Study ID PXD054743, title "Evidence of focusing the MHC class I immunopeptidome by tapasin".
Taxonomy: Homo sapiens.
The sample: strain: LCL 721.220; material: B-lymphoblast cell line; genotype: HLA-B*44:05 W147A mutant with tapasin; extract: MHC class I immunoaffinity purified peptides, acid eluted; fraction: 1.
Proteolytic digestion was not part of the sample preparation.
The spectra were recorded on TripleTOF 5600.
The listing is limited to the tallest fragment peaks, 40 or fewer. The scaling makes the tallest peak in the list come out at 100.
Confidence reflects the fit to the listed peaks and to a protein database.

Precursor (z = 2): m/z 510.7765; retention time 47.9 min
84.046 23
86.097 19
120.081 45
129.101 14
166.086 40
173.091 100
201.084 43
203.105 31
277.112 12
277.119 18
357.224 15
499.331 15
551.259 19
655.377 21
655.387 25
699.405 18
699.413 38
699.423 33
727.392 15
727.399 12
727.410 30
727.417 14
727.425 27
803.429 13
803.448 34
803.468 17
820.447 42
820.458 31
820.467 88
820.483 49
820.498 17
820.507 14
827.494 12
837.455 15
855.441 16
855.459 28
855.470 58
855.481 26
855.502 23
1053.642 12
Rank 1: AESLRGLQF - 0.90
Modified residues: none
Calculated mass: 1019.5400 Da
Precursor mass error: -1.5 ppm
Share of listed intensity explained: 48%
Backbone bonds with an ion: 3 of 8
Protein: Transmembrane protein 91 (TMEM91, Q6ZNR0)
Observed mass: 1019.538 Da
Order taken from the database: A1-E2, S3-L7
Marked peaks: 166.09 [y1], 820.47 [y7], 201.08 [b2], 727.41 [b7], 855.47 [b8], 277.12 [y2-NH3], 803.45 [y7-NH3], 837.46 [b8-H2O], 173.09 [a2], 699.41 [a7], 357.22 [int. SLR], 86.10 [immonium L/I], 120.08 [immonium F]